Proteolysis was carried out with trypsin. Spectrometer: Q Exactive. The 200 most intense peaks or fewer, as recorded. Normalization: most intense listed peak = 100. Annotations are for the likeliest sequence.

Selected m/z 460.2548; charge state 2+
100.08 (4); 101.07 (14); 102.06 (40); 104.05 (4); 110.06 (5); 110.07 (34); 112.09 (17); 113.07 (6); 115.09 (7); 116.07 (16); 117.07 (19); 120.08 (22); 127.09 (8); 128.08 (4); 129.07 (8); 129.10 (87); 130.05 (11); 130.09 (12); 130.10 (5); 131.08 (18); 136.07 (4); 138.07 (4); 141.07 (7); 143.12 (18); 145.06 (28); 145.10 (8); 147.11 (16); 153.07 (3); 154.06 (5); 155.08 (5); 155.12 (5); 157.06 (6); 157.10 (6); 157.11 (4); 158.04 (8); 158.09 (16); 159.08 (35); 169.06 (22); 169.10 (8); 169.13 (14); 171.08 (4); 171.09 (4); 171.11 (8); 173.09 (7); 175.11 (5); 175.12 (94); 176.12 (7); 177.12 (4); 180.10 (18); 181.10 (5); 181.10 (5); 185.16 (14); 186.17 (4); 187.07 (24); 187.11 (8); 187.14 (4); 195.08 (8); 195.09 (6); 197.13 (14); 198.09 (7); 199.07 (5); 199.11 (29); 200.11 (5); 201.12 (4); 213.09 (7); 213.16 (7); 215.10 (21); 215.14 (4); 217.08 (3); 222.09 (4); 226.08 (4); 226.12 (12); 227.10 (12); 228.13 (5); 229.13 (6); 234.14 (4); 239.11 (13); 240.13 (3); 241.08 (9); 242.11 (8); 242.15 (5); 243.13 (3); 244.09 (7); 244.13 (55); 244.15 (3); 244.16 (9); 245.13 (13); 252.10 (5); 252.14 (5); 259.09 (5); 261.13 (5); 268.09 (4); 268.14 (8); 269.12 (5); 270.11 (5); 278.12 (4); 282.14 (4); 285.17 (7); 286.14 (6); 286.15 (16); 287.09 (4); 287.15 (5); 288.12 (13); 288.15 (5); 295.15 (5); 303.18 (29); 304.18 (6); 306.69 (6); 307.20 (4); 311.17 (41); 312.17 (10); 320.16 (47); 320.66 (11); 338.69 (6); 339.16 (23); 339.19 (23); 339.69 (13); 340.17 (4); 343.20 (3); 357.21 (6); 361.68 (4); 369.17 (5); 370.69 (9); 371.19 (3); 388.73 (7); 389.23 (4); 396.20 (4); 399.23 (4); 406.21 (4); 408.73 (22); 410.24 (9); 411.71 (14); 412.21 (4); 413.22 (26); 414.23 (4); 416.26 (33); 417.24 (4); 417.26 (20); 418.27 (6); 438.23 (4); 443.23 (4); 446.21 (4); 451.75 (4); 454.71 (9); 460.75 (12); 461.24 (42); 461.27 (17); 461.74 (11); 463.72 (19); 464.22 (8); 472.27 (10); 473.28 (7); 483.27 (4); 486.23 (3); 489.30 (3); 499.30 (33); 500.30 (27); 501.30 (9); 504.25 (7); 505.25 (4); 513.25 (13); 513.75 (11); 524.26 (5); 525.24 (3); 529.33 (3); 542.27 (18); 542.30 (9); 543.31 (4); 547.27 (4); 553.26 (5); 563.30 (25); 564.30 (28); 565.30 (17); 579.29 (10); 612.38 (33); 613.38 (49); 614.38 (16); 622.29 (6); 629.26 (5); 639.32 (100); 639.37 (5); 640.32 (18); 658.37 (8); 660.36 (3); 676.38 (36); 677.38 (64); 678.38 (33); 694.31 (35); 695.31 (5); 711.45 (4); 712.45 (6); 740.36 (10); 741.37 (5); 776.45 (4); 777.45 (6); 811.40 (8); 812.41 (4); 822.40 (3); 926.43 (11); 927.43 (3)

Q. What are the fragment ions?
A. {"101.07": "imm. Q", "104.05": "imm. M", "112.09": "imm. R-17", "117.07": "a2", "145.06": "b2", "157.11": "y1-18", "158.09": "y1-17", "175.12": "y1", "176.12": "y1 13C", "226.12": "b3-18", "244.13": "b3", "245.13": "b3 13C", "285.17": "y2-18", "286.15": "y2-17", "287.15": "y2-17 13C", "303.18": "y2", "304.18": "y2 13C", "306.69": "y5-64^2+", "307.20": "y5-64^2+ 13C", "338.69": "y5^2+", "357.21": "b4", "399.23": "y3-17", "416.26": "y3", "473.28": "internal VLM[+15.9949]I", "486.23": "b5-18", "499.30": "y4-64", "504.25": "b5", "505.25": "b5 13C", "563.30": "y4", "612.38": "y5-64", "676.38": "y5", "711.45": "y6-64"}

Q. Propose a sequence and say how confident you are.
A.
1. SGVLM[+15.9949]IQR (99%)
Probably co-isolated: EGGLVDATPETHR (3+), giving b2 187.07, b3 244.09, y2 312.17, y3 413.22, y4 542.27, y5 639.32, y6 740.36, y7 811.40, y8 926.43